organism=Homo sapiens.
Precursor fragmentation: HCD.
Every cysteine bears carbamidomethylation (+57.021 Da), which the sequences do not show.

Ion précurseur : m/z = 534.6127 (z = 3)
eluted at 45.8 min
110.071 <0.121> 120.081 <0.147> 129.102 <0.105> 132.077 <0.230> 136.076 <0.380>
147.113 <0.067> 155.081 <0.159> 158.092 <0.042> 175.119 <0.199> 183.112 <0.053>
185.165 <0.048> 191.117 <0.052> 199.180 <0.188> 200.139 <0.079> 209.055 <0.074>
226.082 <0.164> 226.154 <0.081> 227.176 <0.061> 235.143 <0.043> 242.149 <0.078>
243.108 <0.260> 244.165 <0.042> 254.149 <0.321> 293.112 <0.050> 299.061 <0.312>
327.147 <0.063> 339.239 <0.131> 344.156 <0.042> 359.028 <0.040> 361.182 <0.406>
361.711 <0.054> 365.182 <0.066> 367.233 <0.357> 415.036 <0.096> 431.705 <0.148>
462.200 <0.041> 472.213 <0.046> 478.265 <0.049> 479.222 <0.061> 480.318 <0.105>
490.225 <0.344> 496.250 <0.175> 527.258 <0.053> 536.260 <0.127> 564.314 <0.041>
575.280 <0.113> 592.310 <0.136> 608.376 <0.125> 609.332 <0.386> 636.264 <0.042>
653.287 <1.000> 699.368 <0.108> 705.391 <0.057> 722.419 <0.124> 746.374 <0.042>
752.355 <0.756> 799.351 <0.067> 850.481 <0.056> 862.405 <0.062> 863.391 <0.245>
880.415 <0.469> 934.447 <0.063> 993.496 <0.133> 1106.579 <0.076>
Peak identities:
m/z 136.076: Imm-Y
m/z 155.081: internal PG
m/z 158.092: y1-NH3
m/z 175.119: y1
m/z 199.180: internal LI-CO
m/z 226.082: b2-NH3
m/z 227.176: internal LI
m/z 242.149: internal IQ
m/z 243.108: b2
m/z 254.149: internal PGV
m/z 293.112: internal YE
m/z 327.147: y5^2
m/z 344.156: y3-NH3
m/z 361.182: y3
m/z 367.233: internal PGVL
m/z 431.705: y7-H2O^2
m/z 472.213: y4-H2O
m/z 479.222: b5-NH3
m/z 480.318: internal PGVLI
m/z 490.225: y4
m/z 496.250: b5
m/z 592.310: b6-NH3
m/z 608.376: internal PGVLIQ
m/z 609.332: b6
m/z 636.264: y5-NH3
m/z 653.287: y5
m/z 705.391: b7-NH3
m/z 722.419: b7
m/z 752.355: y6
m/z 850.481: b8
m/z 862.405: y7-H2O
m/z 863.391: y7-NH3
m/z 880.415: y7
m/z 993.496: y8
m/z 1106.579: y9
Ranking:
* NQPGVLIQVYEGER 0.99
PTMs: none | Calculated monoisotopic mass: 1600.8209 Da | Bonds covered: 9 of 13 | Order not shown by the fragments: N1-Q2, P3-V5, G12-E13